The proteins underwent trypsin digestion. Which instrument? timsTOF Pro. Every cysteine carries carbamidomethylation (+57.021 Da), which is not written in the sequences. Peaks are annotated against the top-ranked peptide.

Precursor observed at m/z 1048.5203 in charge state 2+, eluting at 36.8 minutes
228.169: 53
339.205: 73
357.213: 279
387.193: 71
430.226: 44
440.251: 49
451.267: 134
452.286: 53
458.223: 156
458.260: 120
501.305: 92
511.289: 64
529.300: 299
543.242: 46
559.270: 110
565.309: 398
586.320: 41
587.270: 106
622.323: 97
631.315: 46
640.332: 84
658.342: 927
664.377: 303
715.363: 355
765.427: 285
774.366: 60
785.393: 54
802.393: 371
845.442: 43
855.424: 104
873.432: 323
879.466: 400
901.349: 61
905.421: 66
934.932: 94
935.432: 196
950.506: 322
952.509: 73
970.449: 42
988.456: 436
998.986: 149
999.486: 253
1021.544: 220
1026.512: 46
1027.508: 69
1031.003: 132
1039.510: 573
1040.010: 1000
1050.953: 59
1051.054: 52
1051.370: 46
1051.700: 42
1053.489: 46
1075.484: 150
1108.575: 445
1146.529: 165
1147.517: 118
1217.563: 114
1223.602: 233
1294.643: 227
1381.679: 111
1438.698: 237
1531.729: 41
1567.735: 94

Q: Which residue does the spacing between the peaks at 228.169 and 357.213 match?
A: Difference 129.044, in line with glutamate (E) (residue mass 129.043).

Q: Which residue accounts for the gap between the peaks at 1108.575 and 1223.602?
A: The interval measures 115.027 and matches aspartate (D), residue mass 115.027.

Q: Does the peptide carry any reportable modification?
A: No, none to report.

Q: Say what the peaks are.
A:
  451.267 y3
  565.309 y4
  664.377 y5
  765.427 y6
  879.466 y7
  950.506 y8
  1021.544 y9
  1108.575 y10
  1223.602 y11
  1294.643 y12
  1381.679 y13
  1567.735 y15
  934.932 y18++
  998.986 y19++
  228.169 b2
  357.213 b3
  458.260 b4
  529.300 b5
  715.363 b7
  802.393 b8
  873.432 b9
  988.456 b10
  1075.484 b11
  1146.529 b12
  1217.563 b13
  1531.729 b16
  339.205 b3-H2O
  440.251 b4-H2O
  511.289 b5-H2O
  855.424 b9-H2O
  970.449 b10-H2O
  501.305 a5
  845.442 a9
  1039.510 prec-H2O++
  1040.010 prec-NH3++
  430.226 int(KETA)
  935.432 y18++ 13C
  999.486 y19++ 13C

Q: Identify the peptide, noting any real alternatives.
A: VKETAADSADSAANTVNYLR
Reliability: 0.99

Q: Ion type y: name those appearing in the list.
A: y3, y4, y5, y6, y7, y8, y9, y10, y11, y12, y13, y15, y18 and y19.